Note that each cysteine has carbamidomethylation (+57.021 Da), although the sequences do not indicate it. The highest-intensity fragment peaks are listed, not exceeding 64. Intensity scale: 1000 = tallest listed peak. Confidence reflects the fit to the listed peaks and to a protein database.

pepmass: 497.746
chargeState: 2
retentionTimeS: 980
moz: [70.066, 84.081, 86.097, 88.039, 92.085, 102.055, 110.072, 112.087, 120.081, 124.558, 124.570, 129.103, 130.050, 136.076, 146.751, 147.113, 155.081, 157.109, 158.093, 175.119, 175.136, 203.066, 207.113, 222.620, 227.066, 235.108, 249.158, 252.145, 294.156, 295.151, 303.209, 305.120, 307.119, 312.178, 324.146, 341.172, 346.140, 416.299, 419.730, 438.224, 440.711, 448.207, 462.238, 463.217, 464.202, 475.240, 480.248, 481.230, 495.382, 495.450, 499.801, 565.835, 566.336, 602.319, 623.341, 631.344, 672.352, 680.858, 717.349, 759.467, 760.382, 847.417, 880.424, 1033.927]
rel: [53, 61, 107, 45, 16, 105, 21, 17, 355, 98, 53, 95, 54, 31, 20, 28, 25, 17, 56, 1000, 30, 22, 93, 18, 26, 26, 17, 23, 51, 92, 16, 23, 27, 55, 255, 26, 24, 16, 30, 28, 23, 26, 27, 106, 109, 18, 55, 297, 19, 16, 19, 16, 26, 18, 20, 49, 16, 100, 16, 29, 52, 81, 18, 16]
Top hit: FSEIQQDK, probable, 95%
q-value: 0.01; Source protein: Ig-like domain-containing protein (PSYICH_LOCUS13317, A0A9P0D3B4); Organism: Psylliodes chrysocephalus; Observed mass: 993.477 Da
Peak labels: imm. K-17 at 84.08, imm. L/I at 86.10, imm. D at 88.04, imm. E at 102.06, imm. F at 120.08, y1-18 at 129.10, y1 at 147.11, a2 at 207.11, b2 at 235.11, b3-18 at 346.14, y5 at 631.34, y6 at 760.38, y7 at 847.42

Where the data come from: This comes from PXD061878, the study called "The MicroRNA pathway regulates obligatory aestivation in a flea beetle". The material is from Psylliodes chrysocephalus. Recorded for this sample: material: whole body, adult females (pool of 4). Proteins were proteolysed with trypsin. For these measurements the instrument was Q Exactive and fragmentation was done by HCD.